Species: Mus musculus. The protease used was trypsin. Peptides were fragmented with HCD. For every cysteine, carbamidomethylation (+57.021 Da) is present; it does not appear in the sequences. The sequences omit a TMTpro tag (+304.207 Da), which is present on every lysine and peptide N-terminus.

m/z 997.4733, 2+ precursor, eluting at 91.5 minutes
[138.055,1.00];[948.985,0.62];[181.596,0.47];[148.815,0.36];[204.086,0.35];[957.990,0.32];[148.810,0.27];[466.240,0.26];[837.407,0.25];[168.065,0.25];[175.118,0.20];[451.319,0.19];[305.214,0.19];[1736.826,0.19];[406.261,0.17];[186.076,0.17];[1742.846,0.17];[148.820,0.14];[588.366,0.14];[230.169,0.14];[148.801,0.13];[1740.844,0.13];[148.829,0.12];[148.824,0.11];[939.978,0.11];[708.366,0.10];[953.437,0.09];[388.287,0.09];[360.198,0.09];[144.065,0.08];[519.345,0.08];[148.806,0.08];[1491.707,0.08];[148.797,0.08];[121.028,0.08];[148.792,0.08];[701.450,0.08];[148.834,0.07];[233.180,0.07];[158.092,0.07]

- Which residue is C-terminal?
  Arginine, i.e. R.

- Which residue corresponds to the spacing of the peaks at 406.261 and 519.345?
  Subtraction gives 113.084, which matches the residue mass of leucine or isoleucine (L/I) (113.084).

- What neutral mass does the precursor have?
  1992.932 Da [(m/z − 1.00728) × 2].

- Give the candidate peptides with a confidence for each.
  TLS[+79.9663]INEDEIEGSFR (confidence 99%)

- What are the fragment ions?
    175.118 y1
  466.240 y4
  708.366 y6
  837.407 y7
  406.261 b1
  519.345 b2
  158.092 y1-NH3
  588.366 b3-H3PO4
  701.450 b4-H3PO4
  305.214 whole tag

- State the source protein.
  Liprin-beta-2 (Ppfibp2, O35711), residues 326 to 339.

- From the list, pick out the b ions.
  b1 and b2.

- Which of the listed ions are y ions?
  y1, y4, y6 and y7.

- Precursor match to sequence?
  Error -2.3 ppm vs. calculated m/z 997.4756.